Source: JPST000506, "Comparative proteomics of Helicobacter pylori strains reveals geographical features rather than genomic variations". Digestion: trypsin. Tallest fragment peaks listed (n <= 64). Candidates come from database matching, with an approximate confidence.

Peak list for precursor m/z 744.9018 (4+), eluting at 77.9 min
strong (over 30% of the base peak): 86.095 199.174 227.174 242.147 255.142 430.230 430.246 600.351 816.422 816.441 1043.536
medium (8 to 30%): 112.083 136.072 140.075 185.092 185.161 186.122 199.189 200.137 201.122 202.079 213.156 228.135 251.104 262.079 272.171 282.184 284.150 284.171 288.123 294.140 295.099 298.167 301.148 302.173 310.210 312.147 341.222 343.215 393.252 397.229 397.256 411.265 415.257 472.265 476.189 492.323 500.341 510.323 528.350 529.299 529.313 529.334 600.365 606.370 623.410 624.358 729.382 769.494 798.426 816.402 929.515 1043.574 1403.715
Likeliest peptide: IITTVLQVISNVIDYNM(+15.99)NISEAVSAPR 90%
Formula: C130H218N34O43S; Monoisotopic mass: 2975.5638 Da; Mass error: +4.8 ppm; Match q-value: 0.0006; Measured neutral mass: 2975.578 Da
Annotated peaks:
86.095 → immonium L/I
816.422 → y8
255.142 → y2-NH3
430.246 → y4
227.174 → b2
1043.536 → y10
600.351 → y6
798.426 → y8-H2O
929.515 → y9
415.257 → internal ITTV
411.265 → b4-H2O
729.382 → y7
510.323 → b5-H2O
341.222 → internal VLQ
343.215 → y3
288.123 → internal SEA
529.313 → y5
272.171 → y2
310.210 → b3-H2O
528.350 → b5
769.494 → b7
302.173 → internal TTV
623.410 → b6-H2O